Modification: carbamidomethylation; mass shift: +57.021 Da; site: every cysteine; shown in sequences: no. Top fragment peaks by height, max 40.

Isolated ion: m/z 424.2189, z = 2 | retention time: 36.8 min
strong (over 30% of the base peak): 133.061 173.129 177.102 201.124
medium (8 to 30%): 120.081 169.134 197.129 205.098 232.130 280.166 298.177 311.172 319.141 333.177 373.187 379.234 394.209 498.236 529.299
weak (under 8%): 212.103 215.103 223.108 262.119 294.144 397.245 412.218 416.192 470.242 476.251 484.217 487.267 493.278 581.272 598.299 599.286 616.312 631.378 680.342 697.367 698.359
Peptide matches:
  GFNPVTVN - 0.99
PTMs: none
Elemental formula: C38H58N10O12
Monoisotopic mass: 846.4236 Da
Mass error: -0.4 ppm
Intensity explained: 85%
Bonds covered: 6 of 7
Protein's organism: Homo sapiens
Interpreted peaks:
y1	133.061
y2	232.130
y3	333.177
y5	529.299
b2	205.098
b3	319.141
b4	416.192
b6	616.312
y2-NH3	215.103
b5-NH3	498.236
b6-H2O	598.299
b6-NH3	599.286
b7-H2O	697.367
a2	177.102
internal PV-CO	169.134
internal VT-CO	173.129
internal PV	197.129
internal VT	201.124
internal NP	212.103
internal FN	262.119
internal PVT-H2O	280.166
internal PVT	298.177
internal NPV	311.172
internal PVTV	397.245
internal NPVT	412.218
F immonium	120.081

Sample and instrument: The sample was sourced from Homo sapiens. The experiment used HCD for fragmentation.